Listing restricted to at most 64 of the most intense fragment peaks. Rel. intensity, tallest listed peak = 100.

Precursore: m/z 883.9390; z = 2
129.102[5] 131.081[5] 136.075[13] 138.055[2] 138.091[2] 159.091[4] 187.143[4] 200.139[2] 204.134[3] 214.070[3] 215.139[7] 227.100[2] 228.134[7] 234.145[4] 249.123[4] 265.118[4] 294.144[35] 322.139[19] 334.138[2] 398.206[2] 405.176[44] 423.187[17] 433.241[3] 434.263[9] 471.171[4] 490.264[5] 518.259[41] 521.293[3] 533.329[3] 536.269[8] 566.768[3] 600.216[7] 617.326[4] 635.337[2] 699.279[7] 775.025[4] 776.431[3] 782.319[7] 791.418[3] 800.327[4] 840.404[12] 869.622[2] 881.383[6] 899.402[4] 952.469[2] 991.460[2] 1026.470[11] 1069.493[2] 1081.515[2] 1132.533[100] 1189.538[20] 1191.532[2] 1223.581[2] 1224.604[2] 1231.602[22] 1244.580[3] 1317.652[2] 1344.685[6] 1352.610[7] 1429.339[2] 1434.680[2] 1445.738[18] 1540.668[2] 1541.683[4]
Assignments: 234.145 -> y2+ | 434.263 -> y4+ | 533.329 -> y5+ | 791.418 -> y7+ | 1132.533 -> y10+ | 566.768 -> y10++ | 1231.602 -> y11+ | 1344.685 -> y12+ | 1445.738 -> y13+ | 322.139 -> b2+ | 423.187 -> b3+ | 536.269 -> b4+ | 635.337 -> b5+ | 1434.680 -> b12+ | 129.102 -> y1-H2O+ | 405.176 -> b3-H2O+ | 518.259 -> b4-H2O+ | 617.326 -> b5-H2O+ | 131.081 -> a1+ | 294.144 -> a2+ | 187.143 -> int(TI-CO) | 215.139 -> int(TI) | 227.100 -> int(PE) | 265.118 -> int(YT) | 471.171 -> int(PEDE) | 600.216 -> int(PEDEE) | 699.279 -> int(PEDEEV) | 136.075 -> immonium Y
Shortlist:
- [Carbamidomethyl]-TYTIVPEDEEVTVSK: 50%

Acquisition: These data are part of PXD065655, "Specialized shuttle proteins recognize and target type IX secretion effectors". In terms of species, the sample is from Flavobacterium johnsoniae. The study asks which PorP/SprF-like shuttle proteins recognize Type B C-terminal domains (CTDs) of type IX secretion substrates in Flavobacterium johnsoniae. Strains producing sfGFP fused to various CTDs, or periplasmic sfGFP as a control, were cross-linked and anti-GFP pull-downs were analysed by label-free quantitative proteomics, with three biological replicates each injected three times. Conditions of this sample: strain: CJ1827 (streptomycin-resistant derivative of ATCC 17061); material: cell lysate; medium: Casitone Yeast Extract (CYE); extract: anti-GFP co-immunoprecipitation after DSSO cross-linking. The enzyme used for digestion was trypsin. The experiment used Q Exactive Plus as its mass spectrometer. Charge deconvolution was applied to those fragments whose charge was readable.